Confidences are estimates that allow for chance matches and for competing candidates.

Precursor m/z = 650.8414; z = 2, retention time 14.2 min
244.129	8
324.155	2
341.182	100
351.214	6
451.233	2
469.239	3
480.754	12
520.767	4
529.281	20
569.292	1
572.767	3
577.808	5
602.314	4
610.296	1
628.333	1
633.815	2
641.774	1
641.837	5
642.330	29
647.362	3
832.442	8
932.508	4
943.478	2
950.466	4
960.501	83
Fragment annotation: y2 +PQ (244.129), y3 +P (341.182), y4 +Q (469.239), y9 (950.466), y11^2+ +PR (602.314), b3 +PPR (351.214), b6 +PAQ (647.362), b8 +GQ (832.442), b9 +Q (960.501), b9^2+ (480.754), b10^2+ +P (529.281), b11^2+ +P (577.808), y3-NH3 (324.155), y4-H2O (451.233), b9-NH3 (943.478), b10-NH3^2+ (520.767), b11-NH3^2+ (569.292), a9 (932.508), prec-H2O^2+ (641.837), prec-NH3^2+ (642.330), int. PAQGQQ (610.296)
Candidates, best first: {"PPRPAQGQQPPQ": "99%"}
Mods: none; Chemical formula: C56H89N19O17; Mass error: -0.1 ppm; Intensity explained: 98%; Cleavages seen: 7 of 11; Measured neutral mass: 1299.668 Da

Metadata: Sample conditions: run type: standard. Acquired with HCD fragmentation. Sample: chemically synthesised peptides.